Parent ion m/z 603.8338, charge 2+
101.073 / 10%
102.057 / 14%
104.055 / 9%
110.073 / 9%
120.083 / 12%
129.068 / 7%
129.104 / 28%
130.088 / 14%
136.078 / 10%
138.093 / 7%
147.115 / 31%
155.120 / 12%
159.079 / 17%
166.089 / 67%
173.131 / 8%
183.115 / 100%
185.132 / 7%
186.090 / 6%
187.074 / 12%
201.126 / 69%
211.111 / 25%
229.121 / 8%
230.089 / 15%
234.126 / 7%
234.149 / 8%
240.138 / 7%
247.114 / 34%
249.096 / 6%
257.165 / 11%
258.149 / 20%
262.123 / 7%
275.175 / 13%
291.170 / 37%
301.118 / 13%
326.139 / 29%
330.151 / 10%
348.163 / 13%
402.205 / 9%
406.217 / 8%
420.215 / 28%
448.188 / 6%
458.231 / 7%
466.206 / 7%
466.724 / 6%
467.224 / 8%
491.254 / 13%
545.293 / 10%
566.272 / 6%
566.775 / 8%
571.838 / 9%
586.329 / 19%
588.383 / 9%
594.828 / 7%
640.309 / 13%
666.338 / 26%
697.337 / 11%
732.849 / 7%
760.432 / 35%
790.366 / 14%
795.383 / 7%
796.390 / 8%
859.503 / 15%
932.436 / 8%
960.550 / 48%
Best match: VM(+15.99)TVGDTQLVK
Est. probability: 99%
Other candidates: none in contention
Modified residues: oxidation on M2
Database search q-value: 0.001
Residues the ladder does not order: V1-M2, G5-D6, T7-V10
Peak annotations: 183.115 (b2-CH4SO), 960.550 (y9), 760.432 (y7), 247.114 (b2), 147.115 (y1), 129.104 (y1-H2O), 258.149 (internal TVG), 859.503 (y8), 130.088 (y1-NH3), 348.163 (b3), 101.073 (imm(Q)), 545.293 (y10-H2O^2), 330.151 (b3-H2O), 104.055 (imm(M)), 588.383 (y5), 594.828 (p-H2O^2), 458.231 (internal DTQL), 240.138 (internal TVG-H2O)

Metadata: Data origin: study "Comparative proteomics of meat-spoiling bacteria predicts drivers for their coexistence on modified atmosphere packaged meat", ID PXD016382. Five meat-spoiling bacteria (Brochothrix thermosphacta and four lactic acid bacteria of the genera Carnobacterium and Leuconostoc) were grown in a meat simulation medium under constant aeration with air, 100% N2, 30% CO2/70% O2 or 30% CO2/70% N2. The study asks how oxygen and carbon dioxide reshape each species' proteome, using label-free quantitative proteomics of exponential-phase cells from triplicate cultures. Digestion of the proteins employed trypsin. MS/MS on Q Exactive HF-X, fragmentation by HCD.